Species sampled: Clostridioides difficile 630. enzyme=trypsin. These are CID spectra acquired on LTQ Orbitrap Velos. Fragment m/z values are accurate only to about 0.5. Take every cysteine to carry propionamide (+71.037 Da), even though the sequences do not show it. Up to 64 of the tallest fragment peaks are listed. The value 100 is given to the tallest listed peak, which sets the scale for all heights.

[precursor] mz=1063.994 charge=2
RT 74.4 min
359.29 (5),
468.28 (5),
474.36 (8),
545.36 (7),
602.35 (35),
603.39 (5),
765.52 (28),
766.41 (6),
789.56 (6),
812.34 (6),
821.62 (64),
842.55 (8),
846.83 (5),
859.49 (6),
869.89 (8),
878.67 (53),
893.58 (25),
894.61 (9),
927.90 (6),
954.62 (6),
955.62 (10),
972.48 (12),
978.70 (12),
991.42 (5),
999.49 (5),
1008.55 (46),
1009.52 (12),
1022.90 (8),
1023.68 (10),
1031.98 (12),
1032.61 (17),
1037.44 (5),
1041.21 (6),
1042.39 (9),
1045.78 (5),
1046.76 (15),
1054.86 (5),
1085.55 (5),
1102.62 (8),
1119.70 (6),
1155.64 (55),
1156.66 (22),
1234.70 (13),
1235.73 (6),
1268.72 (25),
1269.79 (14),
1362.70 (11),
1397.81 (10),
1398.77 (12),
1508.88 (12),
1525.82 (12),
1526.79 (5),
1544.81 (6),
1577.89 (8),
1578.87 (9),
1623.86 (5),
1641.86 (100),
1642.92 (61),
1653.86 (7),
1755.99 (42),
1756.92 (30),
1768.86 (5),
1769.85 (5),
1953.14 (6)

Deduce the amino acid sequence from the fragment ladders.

For the precursor at m/z 1063.994 in charge state 2+, the neutral mass is 2125.973 Da.

y ladder (C-terminus first), start = water + proton (19.018):
y(n) 359.29: +340.27 = a gap, not read here
y(n) 474.36: +115.07 = D
y(n) 545.36: +71.00 = A
y(n) 602.35: +56.99 = G
y(n) 765.52: +163.17 = Y
y(n) 893.58: +128.06 = K/Q
y(n) 1008.55: +114.97 = D
y(n) 1155.64: +147.09 = F
y(n) 1268.72: +113.08 = L/I
y(n) 1397.81: +129.09 = E
y(n) 1544.81: +147.00 = maybe F, or M(+15.99)
y(n) 1641.86: +97.05 = P
y(n) 1755.99: +114.13 = N
Difference between MH+ and the last y ion: 370.99 = a gap, not read here

In the b series, reading runs from the N-terminus and begins at a proton (1.007):
b(n) 859.49: +858.48 = a gap, not read here
b(n) 972.48: +112.99 = L/I
b(n) 1119.70: +147.22 = F
b(n) 1234.70: +115.00 = D
b(n) 1362.70: +128.00 = K/Q
b(n) 1525.82: +163.12 = Y
b(n) 1653.86: +128.04 = a gap (could be K/Q, or A + G, in either order)
b(n) 1768.86: +115.00 = D
b(n) 1953.14: +184.28 = a gap (could be A + L/I, or P + S, in either order)
The gap from the last b ion to the whole peptide (MH+, less water) is 155.83, which corresponds to R

Partial sequence: <gap 370.99>NP<gap 147.00>ELFD(K/Q)YGAD<gap 184.28>R. L = Leu or Ile.

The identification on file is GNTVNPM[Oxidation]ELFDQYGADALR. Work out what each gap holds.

GNTV accounts for the 370.99 gap (calc. 371.180).
M[Oxidation] accounts for the 147.00 gap (calc. 147.035).
AL accounts for the 184.28 gap (calc. 184.121).
Calculated mass 2125.974 Da; observed 2125.973 Da.

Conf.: 0.99
What each peak is:
- 1641.86: y14
- 821.62: y14^2+
- 1642.92: y14 M+1
- 1155.64: y10
- 878.67: y15^2+
- 1008.55: y9
- 1755.99: y15
- 602.35: y6
- 1756.92: y15 M+1
- 765.52: y7
- 1268.72: y11
- 893.58: y8
- 1156.66: y10 M+1
- 1269.79: y11 M+1
- 1234.70: b11
- 1525.82: b13
- 1009.52: y9 M+1
- 978.70: y17^2+
- 972.48: b9
- 1362.70: b12
- 1397.81: y12
- 955.62: b9-NH3
- 894.61: y8 M+1
- 1102.62: b10-NH3
- 474.36: y4
- 842.55: b8-NH3
- 545.36: y5
- 1653.86: b15
- 1544.81: y13
- 1953.14: b18
- 1119.70: b10
- 766.41: y7 M+1
- 859.49: b8
- 1235.73: b11 M+1
- 954.62: b9-H2O
- 468.28: b5-H2O
- 1768.86: b16
- 603.39: y6 M+1
- 359.29: y3
- 1769.85: b16 M+1
- 1623.86: y14-H2O